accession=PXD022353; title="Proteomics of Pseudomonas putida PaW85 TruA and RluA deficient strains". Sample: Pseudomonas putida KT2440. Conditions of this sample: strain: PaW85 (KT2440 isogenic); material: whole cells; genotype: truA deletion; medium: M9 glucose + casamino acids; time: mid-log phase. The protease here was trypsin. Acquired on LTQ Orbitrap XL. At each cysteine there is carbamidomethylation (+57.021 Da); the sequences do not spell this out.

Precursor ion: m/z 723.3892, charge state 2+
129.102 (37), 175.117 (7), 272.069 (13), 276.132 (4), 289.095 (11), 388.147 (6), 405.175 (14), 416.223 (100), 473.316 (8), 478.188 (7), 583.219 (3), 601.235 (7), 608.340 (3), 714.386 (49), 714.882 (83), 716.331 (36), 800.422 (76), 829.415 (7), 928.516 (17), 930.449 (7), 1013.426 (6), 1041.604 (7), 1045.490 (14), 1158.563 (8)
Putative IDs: {"QFELKPDDAKVR": "90%", "QFELKPDEGKVR": "10%"}
Molecular formula: C64H104N18O20; Theoretical neutral mass: 1444.7674 Da; Mass error: -2.5 ppm; Share of listed intensity explained: 51%; Backbone bonds with an ion: 6 of 11; Protein match: Trigger factor (tig, Q88KJ1); Taxon: Pseudomonas putida
Fragment annotation (top candidate):
* 714.882 = prec-NH3^2
* 800.422 = y7
* 714.386 = prec-H2O^2
* 928.516 = y8
* 405.175 = b3
* 473.316 = y4
* 175.117 = y1
* 1041.604 = y9
* 388.147 = b3-NH3
* 276.132 = b2
Probable co-eluting peptide: QCLDTIANDPGSR [z=2] - b2 289.095, y4 416.223, y7 716.331, y8 829.415, y10 1045.490, y11 1158.563